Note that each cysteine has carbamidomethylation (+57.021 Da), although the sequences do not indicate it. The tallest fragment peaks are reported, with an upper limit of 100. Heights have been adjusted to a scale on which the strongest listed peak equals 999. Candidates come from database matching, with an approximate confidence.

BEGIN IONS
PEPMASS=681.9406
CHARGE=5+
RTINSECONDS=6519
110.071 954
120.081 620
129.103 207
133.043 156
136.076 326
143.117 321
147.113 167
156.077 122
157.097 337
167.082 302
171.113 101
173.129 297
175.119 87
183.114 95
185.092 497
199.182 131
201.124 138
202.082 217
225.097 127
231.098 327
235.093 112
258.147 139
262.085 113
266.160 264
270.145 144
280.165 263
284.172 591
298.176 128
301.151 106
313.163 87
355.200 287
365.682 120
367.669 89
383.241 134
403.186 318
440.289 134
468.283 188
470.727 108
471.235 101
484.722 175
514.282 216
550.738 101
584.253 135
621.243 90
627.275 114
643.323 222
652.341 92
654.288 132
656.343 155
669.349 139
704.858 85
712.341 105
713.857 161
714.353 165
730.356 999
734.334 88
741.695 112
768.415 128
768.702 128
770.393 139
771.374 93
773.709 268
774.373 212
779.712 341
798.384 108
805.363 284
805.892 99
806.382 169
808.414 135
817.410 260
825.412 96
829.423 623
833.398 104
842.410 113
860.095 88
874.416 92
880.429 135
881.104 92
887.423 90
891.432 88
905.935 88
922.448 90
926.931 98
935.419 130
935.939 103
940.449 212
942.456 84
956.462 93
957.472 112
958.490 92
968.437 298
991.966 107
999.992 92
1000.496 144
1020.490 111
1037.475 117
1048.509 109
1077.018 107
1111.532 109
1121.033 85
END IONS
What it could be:
1) PSLGISNVFTSHADLSGISNHSNIQVSEMVHK [0.99]
PTMs: none; Chemical formula: C146H233N43O49S; Mass error: -3.4 ppm; Explained intensity: 58%; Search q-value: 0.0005; Observed mass: 3404.667 Da; Order taken from the database: P1-S2, S6-N7, F9-A13, S16-G17, I18-N20, H21-S22, N23-I24
Fragment assignments:
- y1, 147.113
- y2, 284.172
- y3, 383.241
- y4, 514.282
- y5, 643.323
- y6, 730.356
- y6^2, 365.682
- y7, 829.423
- y8, 957.472
- y12^2, 704.858
- b2, 185.092
- b3, 298.176
- b4, 355.200
- b5, 468.283
- b7, 669.349
- b8, 768.415
- b13^2, 656.343
- b14^2, 713.857
- b15^2, 770.393
- b17^2, 842.410
- b22^2, 1111.532
- y1-H2O, 129.103
- y2-H2O, 266.160
- y5-H2O^2, 313.163
- y6-H2O, 712.341
- y8-NH3, 940.449
- y8-NH3^2, 470.727
- b2-H2O, 167.082
- b3-H2O, 280.165
- b7-NH3, 652.341
- a2, 157.097
- a5, 440.289
- internal LG-CO, 143.117
- internal LG, 171.113
- internal SL-CO, 173.129
- internal SL-H2O, 183.114
- internal SL, 201.124
- internal SN, 202.082
- internal SH, 225.097
- internal SLG, 258.147
- internal SNV, 301.151
- imm H, 110.071
- imm F, 120.081
- b14^2 isotope, 714.353

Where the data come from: The origin of the sample is Homo sapiens. The sample: material: urine; method: Orbitrap Exploris 480, FAIMS 3 compensation voltages, 180 min gradient. Digestion enzyme: trypsin. Fragmentation technique: HCD.